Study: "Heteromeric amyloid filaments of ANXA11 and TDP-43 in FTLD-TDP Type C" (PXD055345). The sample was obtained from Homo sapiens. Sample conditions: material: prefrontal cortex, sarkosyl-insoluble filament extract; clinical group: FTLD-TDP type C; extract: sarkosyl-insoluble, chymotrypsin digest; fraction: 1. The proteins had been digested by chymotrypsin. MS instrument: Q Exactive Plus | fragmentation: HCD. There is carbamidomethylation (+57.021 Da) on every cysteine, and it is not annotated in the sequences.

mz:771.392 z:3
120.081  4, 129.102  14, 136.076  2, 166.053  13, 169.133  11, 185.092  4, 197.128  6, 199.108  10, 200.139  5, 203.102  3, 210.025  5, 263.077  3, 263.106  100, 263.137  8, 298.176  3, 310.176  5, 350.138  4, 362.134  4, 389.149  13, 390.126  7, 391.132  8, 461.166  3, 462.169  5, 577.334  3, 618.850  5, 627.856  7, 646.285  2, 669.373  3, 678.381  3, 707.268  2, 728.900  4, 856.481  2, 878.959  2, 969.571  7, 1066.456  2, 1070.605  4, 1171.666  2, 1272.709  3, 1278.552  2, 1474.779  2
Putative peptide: PVTVTRTTITTTTTSSSGLGSPM(ox) (prob. 90%)
Theoretical neutral mass: 2311.1577 Da; Explained intensity: 68%; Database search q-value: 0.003
Peak identities: {"166.053": "y(1)", "169.133": "a(2)", "185.092": "SP internal", "197.128": "b(2)", "199.108": "y(2)-CH4SO", "203.102": "TT internal", "263.106": "y(2)", "298.176": "b(3)", "350.138": "y(3)", "389.149": "y(4)-H2O", "577.334": "b(11)-H2O++", "627.856": "b(12)-H2O++", "646.285": "y(7)-H2O", "678.381": "b(13)-H2O++", "728.900": "b(14)-H2O++", "856.481": "b(8)", "969.571": "b(9)", "1171.666": "b(11)", "1272.709": "b(12)"}